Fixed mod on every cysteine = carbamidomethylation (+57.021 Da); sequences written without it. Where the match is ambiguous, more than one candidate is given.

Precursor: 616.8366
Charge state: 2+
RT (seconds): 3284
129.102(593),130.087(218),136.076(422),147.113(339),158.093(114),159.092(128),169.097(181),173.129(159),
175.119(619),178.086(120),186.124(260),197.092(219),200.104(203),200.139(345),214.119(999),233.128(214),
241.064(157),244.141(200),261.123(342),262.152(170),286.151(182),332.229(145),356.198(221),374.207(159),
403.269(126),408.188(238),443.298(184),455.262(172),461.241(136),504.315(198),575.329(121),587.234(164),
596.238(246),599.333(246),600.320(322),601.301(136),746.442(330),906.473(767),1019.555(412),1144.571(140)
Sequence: VNICELTAGKK
Confidence: 99%
Alternative assignments: none found
Modified residues: only the fixed ones
Calculated mass: 1231.6595 Da
Precursor mass error: -0.7 ppm
Backbone bonds with an ion: 7 of 10
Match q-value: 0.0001
From protein: Peroxiredoxin-5 (732921, Q1HQ45)
Location: 54-64
Organism: Bombyx mori
Precursor neutral mass: 1231.659 Da
Fragment ions: y1-H2O+ = 129.102, y1-NH3+ = 130.087, y1+ = 147.113, a2+ = 186.124, b2-NH3+ = 197.092, b2+ = 214.119, y3+ = 332.229, y4+ = 403.269, y5+ = 504.315, y7+ = 746.442, y8+ = 906.473, y9+ = 1019.555

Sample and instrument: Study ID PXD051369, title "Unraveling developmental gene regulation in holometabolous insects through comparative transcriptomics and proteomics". Sample source (organism): Bombyx mori. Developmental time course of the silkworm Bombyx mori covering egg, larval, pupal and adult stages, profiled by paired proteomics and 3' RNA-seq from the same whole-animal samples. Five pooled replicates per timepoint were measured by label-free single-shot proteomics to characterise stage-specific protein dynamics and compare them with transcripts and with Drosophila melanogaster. Sample details: material: whole animal; time: egg, freshly laid (white); stage: egg. Protease for the digest: trypsin. Instrument: Orbitrap Exploris 480 (fragmentation by HCD).